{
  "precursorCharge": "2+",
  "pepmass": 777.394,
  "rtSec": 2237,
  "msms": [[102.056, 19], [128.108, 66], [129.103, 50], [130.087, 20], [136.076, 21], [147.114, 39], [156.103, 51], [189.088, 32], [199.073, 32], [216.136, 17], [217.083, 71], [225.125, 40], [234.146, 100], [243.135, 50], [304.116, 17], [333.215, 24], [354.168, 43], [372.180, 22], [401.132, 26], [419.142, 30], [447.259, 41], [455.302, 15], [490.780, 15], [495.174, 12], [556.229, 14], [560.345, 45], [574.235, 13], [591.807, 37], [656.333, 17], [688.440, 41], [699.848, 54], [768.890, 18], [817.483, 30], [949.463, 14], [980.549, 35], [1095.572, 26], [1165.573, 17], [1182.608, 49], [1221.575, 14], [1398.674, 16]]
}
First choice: (ac)-LSESDYEKLNVSK
Conf.: 90%
Theoretical neutral mass: 1552.7621 Da; Backbone bonds with an ion: 12 of 12
Peak annotations: {"y1": 147.114, "y2": 234.146, "y3": 333.215, "y4": 447.259, "y5": 560.345, "y6": 688.440, "y7": 817.483, "y8": 980.549, "y8++": 490.780, "y9": 1095.572, "y10": 1182.608, "y10++": 591.807, "y11++": 656.333, "y12": 1398.674, "y12++": 699.848, "b1": 156.103, "b2": 243.135, "b3": 372.180, "b5": 574.235, "b10": 1221.575, "y1-H2O": 129.103, "y1-NH3": 130.087, "y2-H2O": 216.136, "y10-NH3": 1165.573, "b2-H2O": 225.125, "b3-H2O": 354.168, "b5-H2O": 556.229, "a1": 128.108, "internal-SE-CO": 189.088, "internal-SE-H2O": 199.073, "internal-SE": 217.083, "internal-SES": 304.116, "internal-SESD": 419.142, "internal-KLNV": 455.302, "internal-ESDY": 495.174, "immonium E": 102.056, "immonium Y": 136.076}

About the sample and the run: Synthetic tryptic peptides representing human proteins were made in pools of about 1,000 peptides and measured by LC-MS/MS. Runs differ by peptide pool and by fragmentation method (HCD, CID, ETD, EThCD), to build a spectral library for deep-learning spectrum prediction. Experimental condition: run type: standard; material: synthetic tryptic peptide pool. Precursors were fragmented using HCD; instrument: Orbitrap Fusion ETD. No biological sample was used; the peptides were synthesised.